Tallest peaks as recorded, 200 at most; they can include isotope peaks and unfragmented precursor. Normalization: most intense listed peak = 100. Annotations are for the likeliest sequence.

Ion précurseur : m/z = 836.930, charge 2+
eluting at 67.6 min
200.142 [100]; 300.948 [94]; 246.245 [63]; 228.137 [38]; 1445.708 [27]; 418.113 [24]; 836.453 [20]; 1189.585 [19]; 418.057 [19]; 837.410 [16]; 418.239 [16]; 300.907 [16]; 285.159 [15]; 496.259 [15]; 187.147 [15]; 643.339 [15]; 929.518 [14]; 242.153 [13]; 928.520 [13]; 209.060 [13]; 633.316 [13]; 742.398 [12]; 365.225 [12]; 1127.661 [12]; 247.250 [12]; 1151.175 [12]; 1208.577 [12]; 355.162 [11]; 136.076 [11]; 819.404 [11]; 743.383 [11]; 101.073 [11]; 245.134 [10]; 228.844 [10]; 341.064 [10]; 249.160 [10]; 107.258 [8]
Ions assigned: 365.23 y3 +FAK; 496.26 y4 +M; 643.34 y5 +F; 742.40 y6 +V; 1189.59 y9 +FNW; 1445.71 y12 +GAQ; 228.14 b2 +NI; 285.16 b3 +G; 200.14 a2; 242.15 int IGA; 101.07 Imm-Q
Candidate peptides:
1) NIGAQFNWVFMFAK (99%)
Modified residues: none; Calculated monoisotopic mass: 1671.8232 Da; Share of listed intensity explained: 37%; Backbone bonds with an ion: 7 of 13; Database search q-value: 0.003; Stretches of unproven order: N1-I2, A4-Q5, F6-W8, F12-K14

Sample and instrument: Recorded for this sample: material: bacterial cells; medium: meat simulation medium; time: exponential growth phase. Protein cleavage by trypsin. Instrument = Q Exactive HF-X; fragmentation = HCD.